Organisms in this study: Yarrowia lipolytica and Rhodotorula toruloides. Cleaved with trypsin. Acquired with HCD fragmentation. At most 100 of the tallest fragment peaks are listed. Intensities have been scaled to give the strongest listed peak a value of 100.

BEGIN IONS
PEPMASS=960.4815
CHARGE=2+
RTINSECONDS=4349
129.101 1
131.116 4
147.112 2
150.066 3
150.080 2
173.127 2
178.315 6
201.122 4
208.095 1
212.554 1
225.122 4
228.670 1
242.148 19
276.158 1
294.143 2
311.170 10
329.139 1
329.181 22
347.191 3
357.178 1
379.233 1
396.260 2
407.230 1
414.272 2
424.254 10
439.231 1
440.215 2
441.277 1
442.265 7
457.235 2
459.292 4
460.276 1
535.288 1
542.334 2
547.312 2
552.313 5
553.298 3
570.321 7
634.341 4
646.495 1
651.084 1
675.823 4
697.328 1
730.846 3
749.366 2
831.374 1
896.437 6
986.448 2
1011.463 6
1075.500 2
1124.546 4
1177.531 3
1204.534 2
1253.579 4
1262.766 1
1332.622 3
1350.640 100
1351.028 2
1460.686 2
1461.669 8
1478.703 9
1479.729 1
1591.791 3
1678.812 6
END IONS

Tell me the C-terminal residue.
K (lysine).

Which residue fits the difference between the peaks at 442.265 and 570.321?
Delta = 128.056; match: glutamine (Q) (residue mass 128.059).

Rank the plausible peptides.
* LQSLQPELDFDSSIAEK: almost certain

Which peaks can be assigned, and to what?
147.11 y1, 276.16 y2, 347.19 y3, 460.28 y4, 547.31 y5, 634.34 y6, 749.37 y7, 896.44 y8, 1011.46 y9, 1124.55 y10, 1253.58 y11, 1350.64 y12, 675.82 y12++, 1478.70 y13, 1591.79 y14, 1678.81 y15, 242.15 b2, 329.18 b3, 442.27 b4, 570.32 b5, 1460.69 b13, 129.10 y1-H2O, 1332.62 y12-H2O, 1461.67 y13-NH3, 730.85 y13-H2O++, 225.12 b2-NH3, 311.17 b3-H2O, 424.25 b4-H2O, 552.31 b5-H2O, 553.30 b5-NH3, 414.27 a4, 173.13 int SL-CO, 201.12 int SL

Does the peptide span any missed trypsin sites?
There are none.

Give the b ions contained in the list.
b2, b3, b4, b5 and b13.